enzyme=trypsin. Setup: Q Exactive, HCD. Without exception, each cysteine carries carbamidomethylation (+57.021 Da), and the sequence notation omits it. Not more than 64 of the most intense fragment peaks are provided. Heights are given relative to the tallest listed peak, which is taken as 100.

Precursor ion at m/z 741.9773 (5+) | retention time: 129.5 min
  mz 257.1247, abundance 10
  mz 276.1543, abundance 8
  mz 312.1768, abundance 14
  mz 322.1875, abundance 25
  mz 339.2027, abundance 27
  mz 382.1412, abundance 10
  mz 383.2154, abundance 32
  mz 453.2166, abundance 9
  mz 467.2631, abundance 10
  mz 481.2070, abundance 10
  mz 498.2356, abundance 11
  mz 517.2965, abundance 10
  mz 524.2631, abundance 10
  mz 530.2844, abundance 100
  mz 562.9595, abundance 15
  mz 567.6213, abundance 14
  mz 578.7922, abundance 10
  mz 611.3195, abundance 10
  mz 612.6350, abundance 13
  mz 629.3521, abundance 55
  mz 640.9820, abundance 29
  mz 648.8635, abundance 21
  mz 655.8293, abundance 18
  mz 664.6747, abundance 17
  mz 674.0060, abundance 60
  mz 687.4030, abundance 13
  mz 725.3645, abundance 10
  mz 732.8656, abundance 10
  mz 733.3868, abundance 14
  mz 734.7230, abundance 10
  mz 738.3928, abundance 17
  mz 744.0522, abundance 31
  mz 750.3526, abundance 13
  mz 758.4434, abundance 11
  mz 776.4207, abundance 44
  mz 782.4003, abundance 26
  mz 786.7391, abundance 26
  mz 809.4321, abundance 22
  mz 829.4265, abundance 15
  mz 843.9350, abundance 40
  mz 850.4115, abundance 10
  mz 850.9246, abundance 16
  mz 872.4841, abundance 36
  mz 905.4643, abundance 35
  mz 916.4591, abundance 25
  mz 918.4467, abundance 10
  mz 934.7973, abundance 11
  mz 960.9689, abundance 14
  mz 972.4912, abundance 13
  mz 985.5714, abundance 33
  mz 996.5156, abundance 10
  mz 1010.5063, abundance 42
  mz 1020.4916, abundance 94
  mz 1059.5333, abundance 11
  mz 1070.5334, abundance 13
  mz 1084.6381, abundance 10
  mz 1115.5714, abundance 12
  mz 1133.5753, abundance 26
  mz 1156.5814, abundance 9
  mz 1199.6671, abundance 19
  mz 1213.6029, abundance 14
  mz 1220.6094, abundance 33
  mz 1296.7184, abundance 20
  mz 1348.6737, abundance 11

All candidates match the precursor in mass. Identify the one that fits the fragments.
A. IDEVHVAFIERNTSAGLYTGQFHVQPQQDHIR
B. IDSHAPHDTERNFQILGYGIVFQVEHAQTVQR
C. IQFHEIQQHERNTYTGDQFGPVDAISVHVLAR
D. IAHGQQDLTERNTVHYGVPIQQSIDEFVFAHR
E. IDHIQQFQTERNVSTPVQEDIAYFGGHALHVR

Option D.

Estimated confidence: very strong, 99%
Assignments:
- 257.1247: internal QQ
- 312.1768: y2
- 322.1875: b3
- 339.2027: internal PIQ
- 383.2154: y3
- 467.2631: internal PIQQ
- 530.2844: y4
- 562.9595: y14^3
- 567.6213: b15^3
- 629.3521: y5
- 640.9820: b17^3
- 674.0060: b18^3
- 732.8656: b13^2
- 744.0522: b20^3
- 750.3526: b7
- 776.4207: y6
- 782.4003: b14^2
- 786.7391: b21^3
- 829.4265: b22^3
- 843.9350: y14^2
- 850.9246: b15^2
- 905.4643: y7
- 960.9689: b17^2
- 1010.5063: b18^2
- 1020.4916: y8
- 1059.5333: b28^3
- 1115.5714: b20^2
- 1133.5753: y9
- 1220.6094: y10
- 1348.6737: y11
Probable co-eluting peptide: WPDVINAAVQIEK/2 at m/z 741.90, with y2 276.1543, b4 498.2356, y4 517.2965, b5 611.3195, y6 687.4030, b6 725.3645, y7 758.4434, y8 872.4841, y9 985.5714, y10 1084.6381, y11 1199.6671, y12 1296.7184